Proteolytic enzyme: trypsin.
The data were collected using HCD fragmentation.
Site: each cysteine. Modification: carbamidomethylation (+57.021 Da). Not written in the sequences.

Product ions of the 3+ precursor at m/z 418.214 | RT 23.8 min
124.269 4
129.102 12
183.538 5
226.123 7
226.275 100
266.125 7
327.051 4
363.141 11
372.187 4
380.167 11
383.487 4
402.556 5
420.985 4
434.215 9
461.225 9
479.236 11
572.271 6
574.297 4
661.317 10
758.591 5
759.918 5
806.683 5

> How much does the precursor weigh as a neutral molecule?
Take the m/z, subtract 1.00728, multiply what remains by 3, and you get 1251.620 Da.

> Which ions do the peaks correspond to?
661.317 is y6; 266.125 is b2 +QH; 380.167 is b3 +N; 479.236 is b4 +V; 461.225 is b8++; 572.271 is y5-H2O; 363.141 is b3-NH3; 372.187 is int(ENK)

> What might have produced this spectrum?
QHNVIAEENKA
Confidence: confident
Competing matches: -